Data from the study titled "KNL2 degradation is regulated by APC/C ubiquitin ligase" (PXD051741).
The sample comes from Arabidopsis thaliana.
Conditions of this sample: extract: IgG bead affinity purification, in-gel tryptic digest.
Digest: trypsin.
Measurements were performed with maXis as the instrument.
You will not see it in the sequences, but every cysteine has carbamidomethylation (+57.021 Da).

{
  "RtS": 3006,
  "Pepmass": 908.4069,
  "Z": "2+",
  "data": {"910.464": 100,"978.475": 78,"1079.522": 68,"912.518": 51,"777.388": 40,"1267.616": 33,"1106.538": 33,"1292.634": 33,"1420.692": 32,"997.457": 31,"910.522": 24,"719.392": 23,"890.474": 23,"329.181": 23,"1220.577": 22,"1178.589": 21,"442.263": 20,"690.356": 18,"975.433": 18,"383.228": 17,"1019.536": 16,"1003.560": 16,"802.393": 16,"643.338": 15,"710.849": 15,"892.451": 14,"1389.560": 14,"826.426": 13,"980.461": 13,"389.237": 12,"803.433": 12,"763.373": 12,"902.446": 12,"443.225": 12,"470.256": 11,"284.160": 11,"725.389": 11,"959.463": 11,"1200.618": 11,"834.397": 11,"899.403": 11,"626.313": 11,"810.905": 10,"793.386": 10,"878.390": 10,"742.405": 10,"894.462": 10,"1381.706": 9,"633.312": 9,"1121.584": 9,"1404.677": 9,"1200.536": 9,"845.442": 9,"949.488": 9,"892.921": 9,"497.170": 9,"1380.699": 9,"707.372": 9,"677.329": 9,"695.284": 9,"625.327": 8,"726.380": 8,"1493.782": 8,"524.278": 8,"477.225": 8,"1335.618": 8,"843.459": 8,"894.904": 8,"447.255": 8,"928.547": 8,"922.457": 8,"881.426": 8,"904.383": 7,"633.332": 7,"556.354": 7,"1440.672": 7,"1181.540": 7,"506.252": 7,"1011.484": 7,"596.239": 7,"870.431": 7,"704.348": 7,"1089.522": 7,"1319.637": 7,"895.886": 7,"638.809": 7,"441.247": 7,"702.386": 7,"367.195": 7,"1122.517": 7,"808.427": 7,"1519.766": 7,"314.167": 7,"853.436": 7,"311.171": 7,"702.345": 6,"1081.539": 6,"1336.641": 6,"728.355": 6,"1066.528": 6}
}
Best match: M(+15.99)SDFVNPDAGYLLDDK, high, 90%
Modified residues: oxidation on M1
Formula: C79H118N18O29S
Theoretical neutral mass: 1814.8033 Da
Explained intensity: 7%
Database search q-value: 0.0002
Measured neutral mass: 1814.799 Da
Order not fixed by the main ion series: M1-F4, P7-D8, A9-K16
Fragment annotation:
m/z 497.17: b4+
m/z 596.24: b5+
m/z 894.46: y8+
m/z 899.40: precursor-H2O++
m/z 1089.52: y10-NH3+
m/z 1106.54: y10+
m/z 1220.58: y11+
m/z 1319.64: y12+